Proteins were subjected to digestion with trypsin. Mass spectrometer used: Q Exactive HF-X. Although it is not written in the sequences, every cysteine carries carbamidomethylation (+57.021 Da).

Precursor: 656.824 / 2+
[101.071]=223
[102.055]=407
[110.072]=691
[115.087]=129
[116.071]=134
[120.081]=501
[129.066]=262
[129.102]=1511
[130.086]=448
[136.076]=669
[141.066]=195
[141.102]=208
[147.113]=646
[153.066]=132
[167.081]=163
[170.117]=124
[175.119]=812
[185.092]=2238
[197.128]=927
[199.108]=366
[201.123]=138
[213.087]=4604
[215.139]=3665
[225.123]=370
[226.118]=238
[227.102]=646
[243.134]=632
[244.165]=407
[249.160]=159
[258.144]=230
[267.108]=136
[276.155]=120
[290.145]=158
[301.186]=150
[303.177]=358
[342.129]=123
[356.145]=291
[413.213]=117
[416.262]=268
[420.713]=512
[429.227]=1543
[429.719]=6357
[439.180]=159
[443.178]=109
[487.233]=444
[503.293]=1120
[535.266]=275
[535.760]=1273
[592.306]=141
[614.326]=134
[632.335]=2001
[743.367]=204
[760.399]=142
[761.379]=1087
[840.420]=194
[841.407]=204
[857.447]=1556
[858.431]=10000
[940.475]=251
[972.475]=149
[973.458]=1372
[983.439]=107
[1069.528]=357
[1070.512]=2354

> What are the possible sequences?
  ELPDPQ(+0.98)ESIQR (very strong)

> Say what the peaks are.
y1	175.119
y2	303.177
y3	416.262
y4	503.293
y5	632.335
y6	761.379
y7	858.431
y7^2	429.719
y8	973.458
y8^2	487.233
y9	1070.512
y9^2	535.760
y10^2	592.306
b2	243.134
y5-H2O	614.326
y6-H2O	743.367
y7-H2O	840.420
y7-NH3	841.407
y7-H2O^2	420.713
b2-H2O	225.123
a1	102.055
a2	215.139
internal PD-CO	185.092
internal PQ(+0.98)-CO	199.108
internal SI	201.123
internal PD	213.087
internal PQ(+0.98)	227.102
internal DPQ(+0.98)	342.129
internal PQ(+0.98)E	356.145
internal PDPQ(+0.98)	439.180
internal PQ(+0.98)ES	443.178
imm Q	101.071

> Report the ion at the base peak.
The ion y7 gives the peak at m/z 858.431; it corresponds to the last 7 residues (PQESIQR), charge 1+.

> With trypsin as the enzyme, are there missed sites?
No, none.

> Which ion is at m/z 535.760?
Ion: y9^2. m/z: 535.760. Corresponds to the last 9 residues (PDPQESIQR), charge 2+.